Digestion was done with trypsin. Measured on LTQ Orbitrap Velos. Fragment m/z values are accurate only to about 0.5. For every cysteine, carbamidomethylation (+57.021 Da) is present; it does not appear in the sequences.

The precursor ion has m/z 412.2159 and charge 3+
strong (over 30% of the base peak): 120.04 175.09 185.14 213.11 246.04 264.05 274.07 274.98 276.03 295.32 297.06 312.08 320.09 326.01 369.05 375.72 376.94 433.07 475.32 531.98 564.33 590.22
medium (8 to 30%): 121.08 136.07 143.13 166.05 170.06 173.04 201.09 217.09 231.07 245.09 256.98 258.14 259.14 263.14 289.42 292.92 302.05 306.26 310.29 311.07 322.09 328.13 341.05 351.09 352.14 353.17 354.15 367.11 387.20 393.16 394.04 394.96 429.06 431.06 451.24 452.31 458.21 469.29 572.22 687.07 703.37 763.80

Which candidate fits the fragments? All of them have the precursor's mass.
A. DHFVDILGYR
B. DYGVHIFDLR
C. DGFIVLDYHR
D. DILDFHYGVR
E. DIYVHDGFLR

It is C, DGFIVLDYHR. Number of matched b and y ions: 5 for A, 3 for B, 12 for C, 4 for D and 1 for E.

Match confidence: 0.99
Peak identities:
- imm F, 120.04
- imm Y, 136.07
- b2, 173.04
- y1, 175.09
- b3-H2O, 302.05
- y2, 312.08
- b3, 320.09
- y5++, 352.14
- b4, 433.07
- y7++ or y3-NH3, 458.21
- y3, 475.32
- y8++, 531.98
- y4-H2O, 572.22
- y4, 590.22
- y5, 703.37